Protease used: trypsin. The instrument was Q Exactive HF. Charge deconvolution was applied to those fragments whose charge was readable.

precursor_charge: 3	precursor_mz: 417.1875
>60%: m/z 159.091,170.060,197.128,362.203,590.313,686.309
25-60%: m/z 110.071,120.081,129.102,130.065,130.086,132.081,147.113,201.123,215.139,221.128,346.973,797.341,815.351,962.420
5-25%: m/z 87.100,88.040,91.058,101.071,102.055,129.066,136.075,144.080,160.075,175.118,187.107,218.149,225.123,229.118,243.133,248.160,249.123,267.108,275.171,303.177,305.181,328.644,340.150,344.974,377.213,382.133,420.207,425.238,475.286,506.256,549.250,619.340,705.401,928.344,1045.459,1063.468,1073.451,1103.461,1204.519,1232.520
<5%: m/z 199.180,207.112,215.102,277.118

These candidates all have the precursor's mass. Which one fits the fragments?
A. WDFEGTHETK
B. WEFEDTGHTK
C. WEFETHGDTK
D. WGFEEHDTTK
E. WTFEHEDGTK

Answer: E
b and y ions matched to peaks: 4 for A, 4 for B, 5 for C, 4 for D and 9 for E.

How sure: very strong
Labelled peaks: {"88.04": "imm D", "102.06": "imm E", "110.07": "imm H", "120.08": "imm F", "129.10": "y1-H2O", "130.09": "y1-NH3", "147.11": "y1", "159.09": "imm W", "248.16": "y2", "305.18": "y3", "382.13": "int. HED", "420.21": "y4", "549.25": "y5", "686.31": "y6", "797.34": "y7-H2O", "815.35": "y7", "962.42": "y8", "1045.46": "y9-H2O", "1063.47": "y9"}